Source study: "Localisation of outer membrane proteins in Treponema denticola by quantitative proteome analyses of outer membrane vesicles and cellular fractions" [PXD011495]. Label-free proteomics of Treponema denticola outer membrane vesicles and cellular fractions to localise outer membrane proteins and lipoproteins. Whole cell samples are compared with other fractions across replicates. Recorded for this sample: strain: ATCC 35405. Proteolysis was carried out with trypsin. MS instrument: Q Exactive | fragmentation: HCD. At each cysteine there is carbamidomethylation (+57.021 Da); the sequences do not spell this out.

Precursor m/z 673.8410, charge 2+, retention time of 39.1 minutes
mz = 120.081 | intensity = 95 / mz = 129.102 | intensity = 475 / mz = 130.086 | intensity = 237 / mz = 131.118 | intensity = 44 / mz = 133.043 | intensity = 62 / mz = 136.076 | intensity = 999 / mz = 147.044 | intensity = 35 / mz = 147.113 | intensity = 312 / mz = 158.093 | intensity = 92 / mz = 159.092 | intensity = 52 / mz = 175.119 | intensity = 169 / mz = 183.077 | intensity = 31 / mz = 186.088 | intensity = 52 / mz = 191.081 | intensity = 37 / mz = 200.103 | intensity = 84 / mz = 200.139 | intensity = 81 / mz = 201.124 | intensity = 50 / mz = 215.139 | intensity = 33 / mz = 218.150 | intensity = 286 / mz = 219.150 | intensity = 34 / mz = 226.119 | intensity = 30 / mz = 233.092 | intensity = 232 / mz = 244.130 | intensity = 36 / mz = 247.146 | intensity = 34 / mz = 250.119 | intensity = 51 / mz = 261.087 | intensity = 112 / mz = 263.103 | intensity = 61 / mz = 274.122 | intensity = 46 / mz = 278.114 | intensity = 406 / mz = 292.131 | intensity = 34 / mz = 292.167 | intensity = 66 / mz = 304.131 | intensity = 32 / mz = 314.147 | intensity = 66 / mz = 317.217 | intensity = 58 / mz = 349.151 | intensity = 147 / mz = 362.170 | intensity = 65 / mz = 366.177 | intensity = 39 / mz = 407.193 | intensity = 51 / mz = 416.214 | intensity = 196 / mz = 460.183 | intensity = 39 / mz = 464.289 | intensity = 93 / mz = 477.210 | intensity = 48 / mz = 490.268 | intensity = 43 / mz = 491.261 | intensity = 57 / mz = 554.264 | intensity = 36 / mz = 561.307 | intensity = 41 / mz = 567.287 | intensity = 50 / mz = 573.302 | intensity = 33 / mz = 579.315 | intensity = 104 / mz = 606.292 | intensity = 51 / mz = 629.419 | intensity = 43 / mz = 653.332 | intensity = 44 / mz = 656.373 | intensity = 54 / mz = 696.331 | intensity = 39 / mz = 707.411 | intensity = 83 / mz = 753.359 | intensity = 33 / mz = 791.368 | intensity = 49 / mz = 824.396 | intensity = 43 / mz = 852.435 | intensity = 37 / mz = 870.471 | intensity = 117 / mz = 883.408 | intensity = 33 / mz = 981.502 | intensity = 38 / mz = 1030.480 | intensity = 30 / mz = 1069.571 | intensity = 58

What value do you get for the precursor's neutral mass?
In daltons, 1345.667, from (m/z − 1.00728) × 2.

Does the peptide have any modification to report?
Negative.

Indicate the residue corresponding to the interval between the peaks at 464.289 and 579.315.
The difference is 115.026, which corresponds to aspartate (D), residue mass 115.027.

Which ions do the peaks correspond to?
120.081 imm. F; 129.102 y1-H2O; 130.086 y1-NH3; 136.076 imm. Y; 147.113 y1; 158.093 int. NA-CO; 186.088 int. NA; 200.103 int. AQ; 200.139 y2-H2O; 201.124 y2-NH3; 218.150 y2; 219.150 int. FV-CO; 244.130 int. KD; 247.146 int. FV; 250.119 a2; 261.087 b2-NH3; 263.103 int. DF; 278.114 b2; 292.131 int. QY; 292.167 int. YK; 314.147 int. NAQ; 317.217 y3; 349.151 b3; 362.170 int. DFV; 407.193 int. YKD; 460.183 b4-NH3; 464.289 y4; 477.210 b4; 490.268 int. KDFV; 491.261 y8-NH3^2; 554.264 int. YKDF; 561.307 y5-H2O; 579.315 y5; 707.411 y6; 870.471 y7; 981.502 y8-NH3; 1069.571 y9

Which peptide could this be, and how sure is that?
YNAQYKDFVAK
Confidence in the match: high